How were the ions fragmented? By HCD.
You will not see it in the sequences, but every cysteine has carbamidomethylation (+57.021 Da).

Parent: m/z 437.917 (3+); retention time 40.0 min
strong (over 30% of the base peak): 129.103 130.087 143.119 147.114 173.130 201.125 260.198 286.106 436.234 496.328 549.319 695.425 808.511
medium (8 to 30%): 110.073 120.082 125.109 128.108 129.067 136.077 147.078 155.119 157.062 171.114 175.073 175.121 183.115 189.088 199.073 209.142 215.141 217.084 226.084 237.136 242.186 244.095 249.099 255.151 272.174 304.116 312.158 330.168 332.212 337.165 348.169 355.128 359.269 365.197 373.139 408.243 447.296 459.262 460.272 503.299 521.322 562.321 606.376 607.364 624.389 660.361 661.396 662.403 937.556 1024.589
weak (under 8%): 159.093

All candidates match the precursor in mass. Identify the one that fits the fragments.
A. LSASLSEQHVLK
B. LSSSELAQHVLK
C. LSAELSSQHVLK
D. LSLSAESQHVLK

B = LSSSELAQHVLK. Ion types: b and y; matched: 6 for A, 10 for B, 6 for C and 6 for D.

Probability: 0.99
Assigned peaks: 147.114 y1, 260.198 y2, 359.269 y3, 496.328 y4, 624.389 y5, 695.425 y6, 808.511 y7, 937.556 y8, 1024.589 y9, 201.125 b2, 129.103 y1-H2O, 130.087 y1-NH3, 242.186 y2-H2O, 607.364 y5-NH3, 460.272 y8-H2O^2+, 183.115 b2-H2O, 173.130 a2, 286.106 int(SSE-H2O), 304.116 int(SSE), 312.158 int(SEL-H2O), 330.168 int(SEL), 337.165 int(AQH), 365.197 int(QHV), 436.234 int(AQHV), 110.073 H immonium